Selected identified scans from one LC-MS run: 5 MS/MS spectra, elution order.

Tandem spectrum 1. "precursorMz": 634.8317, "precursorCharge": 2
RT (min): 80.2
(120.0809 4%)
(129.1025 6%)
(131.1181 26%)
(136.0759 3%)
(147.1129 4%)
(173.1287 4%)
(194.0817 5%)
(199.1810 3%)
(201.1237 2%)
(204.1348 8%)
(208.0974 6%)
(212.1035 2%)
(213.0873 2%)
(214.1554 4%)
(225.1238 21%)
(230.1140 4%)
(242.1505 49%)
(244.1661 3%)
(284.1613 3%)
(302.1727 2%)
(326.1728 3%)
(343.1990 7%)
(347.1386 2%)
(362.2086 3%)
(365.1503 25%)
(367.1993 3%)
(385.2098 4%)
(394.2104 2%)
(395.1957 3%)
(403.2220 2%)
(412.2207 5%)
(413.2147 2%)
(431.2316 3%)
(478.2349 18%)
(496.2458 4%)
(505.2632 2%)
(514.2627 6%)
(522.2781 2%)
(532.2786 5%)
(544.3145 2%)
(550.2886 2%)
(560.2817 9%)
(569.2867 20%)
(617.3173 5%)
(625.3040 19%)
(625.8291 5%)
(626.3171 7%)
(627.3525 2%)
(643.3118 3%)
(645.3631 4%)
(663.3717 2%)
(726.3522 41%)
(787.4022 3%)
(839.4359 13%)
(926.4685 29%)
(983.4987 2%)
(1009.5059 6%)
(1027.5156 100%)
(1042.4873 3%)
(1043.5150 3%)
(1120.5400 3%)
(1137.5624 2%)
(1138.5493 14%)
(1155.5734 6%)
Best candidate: IQTSITFLC[+58.0055]GK
Reliability: 0.90
Other contenders: none close
Interpreted peaks:
(120.0809 4%) <imm(F)>
(129.1025 6%) <y1-H2O>
(131.1181 26%) <none>
(136.0759 3%) <none>
(147.1129 4%) <y1>
(173.1287 4%) <SI-CO internal>
(194.0817 5%) <none>
(199.1810 3%) <none>
(201.1237 2%) <SI internal>
(204.1348 8%) <y2>
(208.0974 6%) <none>
(212.1035 2%) <QT-H2O internal>
(213.0873 2%) <none>
(214.1554 4%) <a2>
(225.1238 21%) <b2-NH3>
(230.1140 4%) <QT internal>
(242.1505 49%) <b2>
(244.1661 3%) <none>
(284.1613 3%) <TSI-H2O internal>
(302.1727 2%) <TSI internal>
(326.1728 3%) <b3-NH3>
(343.1990 7%) <b3>
(347.1386 2%) <y3-H2O>
(362.2086 3%) <ITF internal>
(365.1503 25%) <y3>
(367.1993 3%) <none>
(385.2098 4%) <none>
(394.2104 2%) <none>
(395.1957 3%) <none>
(403.2220 2%) <TSIT internal>
(412.2207 5%) <b4-H2O>
(413.2147 2%) <none>
(431.2316 3%) <none>
(478.2349 18%) <y4>
(496.2458 4%) <none>
(505.2632 2%) <none>
(514.2627 6%) <y9^2>
(522.2781 2%) <none>
(532.2786 5%) <none>
(544.3145 2%) <none>
(550.2886 2%) <none>
(560.2817 9%) <none>
(569.2867 20%) <y10-H2O^2>
(617.3173 5%) <none>
(625.3040 19%) <y5>
(625.8291 5%) <precursor-H2O^2>
(626.3171 7%) <precursor-NH3^2>
(627.3525 2%) <none>
(643.3118 3%) <none>
(645.3631 4%) <none>
(663.3717 2%) <none>
(726.3522 41%) <y6>
(787.4022 3%) <none>
(839.4359 13%) <y7>
(926.4685 29%) <y8>
(983.4987 2%) <none>
(1009.5059 6%) <y9-H2O>
(1027.5156 100%) <y9>
(1042.4873 3%) <none>
(1043.5150 3%) <none>
(1120.5400 3%) <none>
(1137.5624 2%) <y10-H2O>
(1138.5493 14%) <y10-NH3>
(1155.5734 6%) <y10>

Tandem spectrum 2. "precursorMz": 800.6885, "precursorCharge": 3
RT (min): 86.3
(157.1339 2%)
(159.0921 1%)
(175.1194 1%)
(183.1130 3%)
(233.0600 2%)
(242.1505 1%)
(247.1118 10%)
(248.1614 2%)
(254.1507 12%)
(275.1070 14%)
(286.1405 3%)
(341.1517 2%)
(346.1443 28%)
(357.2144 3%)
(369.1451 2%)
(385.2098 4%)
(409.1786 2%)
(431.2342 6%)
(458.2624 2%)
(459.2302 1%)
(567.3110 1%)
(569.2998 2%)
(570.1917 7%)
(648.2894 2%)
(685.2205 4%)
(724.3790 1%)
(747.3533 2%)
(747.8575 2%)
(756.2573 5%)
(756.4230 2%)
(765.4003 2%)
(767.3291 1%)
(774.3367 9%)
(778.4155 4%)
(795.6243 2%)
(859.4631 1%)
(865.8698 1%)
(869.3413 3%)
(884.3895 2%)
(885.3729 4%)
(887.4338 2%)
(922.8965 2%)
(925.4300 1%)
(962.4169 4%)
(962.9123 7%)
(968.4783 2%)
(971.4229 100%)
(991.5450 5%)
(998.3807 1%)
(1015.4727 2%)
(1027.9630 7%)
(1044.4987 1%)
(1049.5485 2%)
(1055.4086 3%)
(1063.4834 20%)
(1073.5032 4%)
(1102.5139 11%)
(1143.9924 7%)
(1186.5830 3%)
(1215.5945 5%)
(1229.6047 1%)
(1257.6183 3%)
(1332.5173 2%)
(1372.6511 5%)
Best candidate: LC[+58.0055]AIPNLRENYGELADC[+58.0055]C[+58.0055]TK
Reliability: 0.90
Other contenders: none close
Interpreted peaks:
(157.1339 2%) <none>
(159.0921 1%) <none>
(175.1194 1%) <none>
(183.1130 3%) <none>
(233.0600 2%) <C[+58.0055]A internal>
(242.1505 1%) <none>
(247.1118 10%) <a2>
(248.1614 2%) <y2>
(254.1507 12%) <none>
(275.1070 14%) <b2>
(286.1405 3%) <none>
(341.1517 2%) <none>
(346.1443 28%) <b3>
(357.2144 3%) <none>
(369.1451 2%) <none>
(385.2098 4%) <none>
(409.1786 2%) <y3>
(431.2342 6%) <a4>
(458.2624 2%) <none>
(459.2302 1%) <b4>
(567.3110 1%) <none>
(569.2998 2%) <none>
(570.1917 7%) <y4>
(648.2894 2%) <none>
(685.2205 4%) <y5>
(724.3790 1%) <PNLREN internal>
(747.3533 2%) <none>
(747.8575 2%) <none>
(756.2573 5%) <y6>
(756.4230 2%) <none>
(765.4003 2%) <b7-H2O>
(767.3291 1%) <none>
(774.3367 9%) <none>
(778.4155 4%) <none>
(795.6243 2%) <none>
(859.4631 1%) <none>
(865.8698 1%) <y14^2>
(869.3413 3%) <y7>
(884.3895 2%) <none>
(885.3729 4%) <none>
(887.4338 2%) <none>
(922.8965 2%) <y15^2>
(925.4300 1%) <none>
(962.4169 4%) <y16-H2O^2>
(962.9123 7%) <y16-NH3^2>
(968.4783 2%) <none>
(971.4229 100%) <y16^2>
(991.5450 5%) <none>
(998.3807 1%) <y8>
(1015.4727 2%) <none>
(1027.9630 7%) <y17^2>
(1044.4987 1%) <none>
(1049.5485 2%) <none>
(1055.4086 3%) <y9>
(1063.4834 20%) <y18^2>
(1073.5032 4%) <none>
(1102.5139 11%) <none>
(1143.9924 7%) <y19^2>
(1186.5830 3%) <none>
(1215.5945 5%) <none>
(1229.6047 1%) <none>
(1257.6183 3%) <none>
(1332.5173 2%) <y11>
(1372.6511 5%) <none>

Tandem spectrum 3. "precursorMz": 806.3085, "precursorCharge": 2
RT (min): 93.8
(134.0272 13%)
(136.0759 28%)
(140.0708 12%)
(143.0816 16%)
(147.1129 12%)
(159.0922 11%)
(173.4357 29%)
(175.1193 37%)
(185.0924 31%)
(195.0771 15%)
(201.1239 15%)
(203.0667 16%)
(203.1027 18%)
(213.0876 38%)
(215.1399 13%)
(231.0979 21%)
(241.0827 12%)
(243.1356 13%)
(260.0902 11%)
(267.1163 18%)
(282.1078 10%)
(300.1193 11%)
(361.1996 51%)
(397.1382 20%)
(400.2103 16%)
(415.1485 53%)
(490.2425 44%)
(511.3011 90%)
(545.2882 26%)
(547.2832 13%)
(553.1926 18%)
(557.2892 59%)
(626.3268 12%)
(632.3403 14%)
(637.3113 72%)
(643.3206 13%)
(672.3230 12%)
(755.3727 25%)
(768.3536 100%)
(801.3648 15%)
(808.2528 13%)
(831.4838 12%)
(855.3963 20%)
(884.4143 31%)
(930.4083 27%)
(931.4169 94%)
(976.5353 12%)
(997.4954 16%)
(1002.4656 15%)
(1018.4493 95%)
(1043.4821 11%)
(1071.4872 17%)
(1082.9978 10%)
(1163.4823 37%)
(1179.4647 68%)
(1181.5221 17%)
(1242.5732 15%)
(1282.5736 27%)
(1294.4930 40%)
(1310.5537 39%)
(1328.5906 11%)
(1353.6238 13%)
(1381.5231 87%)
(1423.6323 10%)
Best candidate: ETSDC[+58.0055]SYMFEWR
Reliability: 0.90
Other contenders: none close
Interpreted peaks:
(134.0272 13%) <none>
(136.0759 28%) <imm(Y)>
(140.0708 12%) <none>
(143.0816 16%) <none>
(147.1129 12%) <none>
(159.0922 11%) <imm(W)>
(173.4357 29%) <none>
(175.1193 37%) <y1>
(185.0924 31%) <none>
(195.0771 15%) <none>
(201.1239 15%) <none>
(203.0667 16%) <SD internal>
(203.1027 18%) <a2>
(213.0876 38%) <b2-H2O>
(215.1399 13%) <none>
(231.0979 21%) <b2>
(241.0827 12%) <none>
(243.1356 13%) <none>
(260.0902 11%) <none>
(267.1163 18%) <none>
(282.1078 10%) <none>
(300.1193 11%) <b3-H2O>
(361.1996 51%) <y2>
(397.1382 20%) <none>
(400.2103 16%) <none>
(415.1485 53%) <b4-H2O>
(490.2425 44%) <y3>
(511.3011 90%) <none>
(545.2882 26%) <none>
(547.2832 13%) <none>
(553.1926 18%) <none>
(557.2892 59%) <none>
(626.3268 12%) <none>
(632.3403 14%) <none>
(637.3113 72%) <y4>
(643.3206 13%) <none>
(672.3230 12%) <none>
(755.3727 25%) <none>
(768.3536 100%) <y5>
(801.3648 15%) <none>
(808.2528 13%) <none>
(831.4838 12%) <none>
(855.3963 20%) <none>
(884.4143 31%) <none>
(930.4083 27%) <none>
(931.4169 94%) <y6>
(976.5353 12%) <none>
(997.4954 16%) <none>
(1002.4656 15%) <none>
(1018.4493 95%) <y7>
(1043.4821 11%) <none>
(1071.4872 17%) <none>
(1082.9978 10%) <none>
(1163.4823 37%) <none>
(1179.4647 68%) <y8>
(1181.5221 17%) <none>
(1242.5732 15%) <none>
(1282.5736 27%) <none>
(1294.4930 40%) <y9>
(1310.5537 39%) <none>
(1328.5906 11%) <none>
(1353.6238 13%) <none>
(1381.5231 87%) <y10>
(1423.6323 10%) <none>

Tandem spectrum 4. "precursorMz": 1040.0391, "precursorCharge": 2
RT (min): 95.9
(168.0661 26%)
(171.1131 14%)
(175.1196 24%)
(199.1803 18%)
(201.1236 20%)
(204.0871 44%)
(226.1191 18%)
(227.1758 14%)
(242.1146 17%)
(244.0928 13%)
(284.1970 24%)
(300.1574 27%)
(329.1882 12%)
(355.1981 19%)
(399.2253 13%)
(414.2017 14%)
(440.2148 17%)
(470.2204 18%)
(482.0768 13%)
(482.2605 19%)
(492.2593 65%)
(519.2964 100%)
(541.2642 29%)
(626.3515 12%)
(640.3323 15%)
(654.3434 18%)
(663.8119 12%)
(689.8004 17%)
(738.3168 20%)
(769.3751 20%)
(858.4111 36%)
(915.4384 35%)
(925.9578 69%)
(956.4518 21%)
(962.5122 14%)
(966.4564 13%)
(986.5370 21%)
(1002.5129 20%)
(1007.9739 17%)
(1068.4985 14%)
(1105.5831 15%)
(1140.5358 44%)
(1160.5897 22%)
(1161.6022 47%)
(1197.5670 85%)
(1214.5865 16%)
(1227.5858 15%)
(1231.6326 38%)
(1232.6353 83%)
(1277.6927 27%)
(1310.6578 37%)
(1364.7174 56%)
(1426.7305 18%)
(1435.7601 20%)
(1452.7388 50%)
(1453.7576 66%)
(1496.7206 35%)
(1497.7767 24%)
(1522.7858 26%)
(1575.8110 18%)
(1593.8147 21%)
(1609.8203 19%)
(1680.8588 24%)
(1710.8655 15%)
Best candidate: AVEVSASASSLNSNDVFLLR
Reliability: 0.99
Other contenders: none close
Elemental formula: C89H147N25O32
Mass error: -0.4 ppm
Order taken from the database: A1-V2, S10-L11, N12-L19
Interpreted peaks:
(168.0661 26%) <none>
(171.1131 14%) <b2>
(175.1196 24%) <y1>
(199.1803 18%) <none>
(201.1236 20%) <none>
(204.0871 44%) <none>
(226.1191 18%) <none>
(227.1758 14%) <none>
(242.1146 17%) <none>
(244.0928 13%) <none>
(284.1970 24%) <none>
(300.1574 27%) <b3>
(329.1882 12%) <none>
(355.1981 19%) <none>
(399.2253 13%) <b4>
(414.2017 14%) <none>
(440.2148 17%) <none>
(470.2204 18%) <none>
(482.0768 13%) <none>
(482.2605 19%) <none>
(492.2593 65%) <none>
(519.2964 100%) <none>
(541.2642 29%) <none>
(626.3515 12%) <none>
(640.3323 15%) <none>
(654.3434 18%) <none>
(663.8119 12%) <none>
(689.8004 17%) <none>
(738.3168 20%) <none>
(769.3751 20%) <none>
(858.4111 36%) <none>
(915.4384 35%) <none>
(925.9578 69%) <none>
(956.4518 21%) <none>
(962.5122 14%) <none>
(966.4564 13%) <none>
(986.5370 21%) <none>
(1002.5129 20%) <b11>
(1007.9739 17%) <none>
(1068.4985 14%) <none>
(1105.5831 15%) <none>
(1140.5358 44%) <none>
(1160.5897 22%) <none>
(1161.6022 47%) <none>
(1197.5670 85%) <none>
(1214.5865 16%) <none>
(1227.5858 15%) <none>
(1231.6326 38%) <none>
(1232.6353 83%) <none>
(1277.6927 27%) <y11>
(1310.6578 37%) <none>
(1364.7174 56%) <y12>
(1426.7305 18%) <none>
(1435.7601 20%) <y13>
(1452.7388 50%) <none>
(1453.7576 66%) <none>
(1496.7206 35%) <none>
(1497.7767 24%) <none>
(1522.7858 26%) <y14>
(1575.8110 18%) <y15-H2O>
(1593.8147 21%) <y15>
(1609.8203 19%) <none>
(1680.8588 24%) <y16>
(1710.8655 15%) <none>

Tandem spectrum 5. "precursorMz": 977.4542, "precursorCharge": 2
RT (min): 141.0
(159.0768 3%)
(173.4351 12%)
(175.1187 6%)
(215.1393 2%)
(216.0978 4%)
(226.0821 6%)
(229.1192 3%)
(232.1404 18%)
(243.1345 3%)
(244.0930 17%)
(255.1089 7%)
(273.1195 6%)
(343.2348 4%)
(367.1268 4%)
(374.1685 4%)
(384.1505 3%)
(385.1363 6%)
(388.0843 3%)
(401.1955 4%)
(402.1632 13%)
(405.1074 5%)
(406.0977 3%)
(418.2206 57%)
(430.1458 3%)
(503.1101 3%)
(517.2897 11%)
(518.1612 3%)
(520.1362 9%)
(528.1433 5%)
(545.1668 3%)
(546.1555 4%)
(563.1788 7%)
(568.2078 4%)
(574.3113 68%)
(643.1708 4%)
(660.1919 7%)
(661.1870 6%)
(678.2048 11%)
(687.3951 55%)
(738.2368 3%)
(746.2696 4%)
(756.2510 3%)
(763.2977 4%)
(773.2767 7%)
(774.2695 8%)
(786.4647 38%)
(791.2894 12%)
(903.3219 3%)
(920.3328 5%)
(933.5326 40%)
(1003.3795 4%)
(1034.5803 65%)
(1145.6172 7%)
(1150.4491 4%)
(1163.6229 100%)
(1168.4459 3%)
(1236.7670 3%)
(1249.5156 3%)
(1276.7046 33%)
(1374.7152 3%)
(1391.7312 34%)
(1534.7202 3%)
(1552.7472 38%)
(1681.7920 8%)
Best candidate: GTNEC[+58.0055]DIETFVLGVWGR
Reliability: 0.90
Other contenders: none close
Interpreted peaks:
(159.0768 3%) <b2>
(173.4351 12%) <none>
(175.1187 6%) <y1>
(215.1393 2%) <IE-CO internal>
(216.0978 4%) <TN internal>
(226.0821 6%) <NE-H2O internal>
(229.1192 3%) <DI internal>
(232.1404 18%) <y2>
(243.1345 3%) <IE internal>
(244.0930 17%) <NE internal>
(255.1089 7%) <b3-H2O>
(273.1195 6%) <b3>
(343.2348 4%) <none>
(367.1268 4%) <none>
(374.1685 4%) <a4>
(384.1505 3%) <b4-H2O>
(385.1363 6%) <b4-NH3>
(388.0843 3%) <EC[+58.0055]D-H2O internal>
(401.1955 4%) <y3-NH3>
(402.1632 13%) <b4>
(405.1074 5%) <NEC[+58.0055] internal>
(406.0977 3%) <EC[+58.0055]D internal>
(418.2206 57%) <y3>
(430.1458 3%) <none>
(503.1101 3%) <none>
(517.2897 11%) <y4>
(518.1612 3%) <none>
(520.1362 9%) <NEC[+58.0055]D internal>
(528.1433 5%) <none>
(545.1668 3%) <b5-H2O>
(546.1555 4%) <b5-NH3>
(563.1788 7%) <b5>
(568.2078 4%) <none>
(574.3113 68%) <y5>
(643.1708 4%) <none>
(660.1919 7%) <b6-H2O>
(661.1870 6%) <b6-H2O 13C>
(678.2048 11%) <b6>
(687.3951 55%) <y6>
(738.2368 3%) <none>
(746.2696 4%) <none>
(756.2510 3%) <none>
(763.2977 4%) <a7>
(773.2767 7%) <b7-H2O>
(774.2695 8%) <b7-NH3>
(786.4647 38%) <y7>
(791.2894 12%) <b7>
(903.3219 3%) <none>
(920.3328 5%) <b8>
(933.5326 40%) <y8>
(1003.3795 4%) <none>
(1034.5803 65%) <y9>
(1145.6172 7%) <y10-H2O>
(1150.4491 4%) <none>
(1163.6229 100%) <y10>
(1168.4459 3%) <b10>
(1236.7670 3%) <none>
(1249.5156 3%) <b11-H2O>
(1276.7046 33%) <y11>
(1374.7152 3%) <y12-NH3>
(1391.7312 34%) <y12>
(1534.7202 3%) <none>
(1552.7472 38%) <y13>
(1681.7920 8%) <y14>

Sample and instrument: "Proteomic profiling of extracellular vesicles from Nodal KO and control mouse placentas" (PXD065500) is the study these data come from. Sample species: Mus musculus. EVs from digested placenta isolated by size exclusion chromatography; proteins stacked in SDS-PAGE gel band, reduced, alkylated, trypsin digested; nanoLC EASY-Spray C18, 3 h gradient, Orbitrap Fusion, HCD. Sample details: material: placental extracellular vesicles; time: embryonic day 10.5; extract: size exclusion chromatography EVs, gel band. Cleavage enzyme: trypsin. Spectra from Orbitrap Fusion.